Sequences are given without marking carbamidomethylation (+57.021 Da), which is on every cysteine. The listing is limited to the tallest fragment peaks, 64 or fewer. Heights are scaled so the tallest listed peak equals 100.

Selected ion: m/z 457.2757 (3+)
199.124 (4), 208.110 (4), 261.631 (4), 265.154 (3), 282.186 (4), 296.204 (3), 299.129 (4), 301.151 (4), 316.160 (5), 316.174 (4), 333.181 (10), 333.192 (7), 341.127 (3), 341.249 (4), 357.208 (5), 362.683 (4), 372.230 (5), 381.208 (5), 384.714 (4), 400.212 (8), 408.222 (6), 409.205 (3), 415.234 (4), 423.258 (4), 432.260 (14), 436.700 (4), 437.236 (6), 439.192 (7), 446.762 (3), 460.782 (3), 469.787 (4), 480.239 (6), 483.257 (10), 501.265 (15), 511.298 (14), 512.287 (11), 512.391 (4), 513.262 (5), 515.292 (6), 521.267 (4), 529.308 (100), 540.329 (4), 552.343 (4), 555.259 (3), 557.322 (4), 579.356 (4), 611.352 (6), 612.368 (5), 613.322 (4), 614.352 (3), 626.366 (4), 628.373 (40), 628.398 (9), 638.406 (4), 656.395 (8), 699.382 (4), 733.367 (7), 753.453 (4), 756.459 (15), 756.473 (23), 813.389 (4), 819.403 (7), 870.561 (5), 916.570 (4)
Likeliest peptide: GKDVTIKVPVGTR
Confidence: secure, 99%
Modifications: none | Share of listed intensity explained: 55% | Bond coverage: 8 of 12 | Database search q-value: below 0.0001 | Protein match: GTPase Obg (obg, Q8X9K7) | Taxon: Escherichia coli | Neutral mass: 1368.805 Da | Order not fixed by the main ion series: G1-D3, G11-R13
Fragment assignments: {"529.308": "y5", "628.373": "y6", "756.473": "y7", "501.265": "b5", "432.260": "y4", "511.298": "y5-H2O", "512.287": "y5-NH3", "483.257": "b5-H2O", "400.212": "b4", "333.192": "y3", "611.352": "y6-NH3", "316.160": "y3-NH3", "301.151": "b3", "415.234": "y4-NH3", "469.787": "b9(2+)", "460.782": "b9-H2O(2+)", "265.154": "y5(2+)", "614.352": "b6"}

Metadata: The study covers Saccharomyces cerevisiae and Escherichia coli str. K-12 substr. W3110. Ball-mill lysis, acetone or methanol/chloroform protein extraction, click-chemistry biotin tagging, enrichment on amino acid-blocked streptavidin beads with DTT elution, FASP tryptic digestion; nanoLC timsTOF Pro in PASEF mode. Recorded for this sample: extract: newly synthesised protein eluate (amino acid-blocked streptavidin beads). Digest: trypsin. For these measurements the instrument was Bruker Daltonics timsTOF series.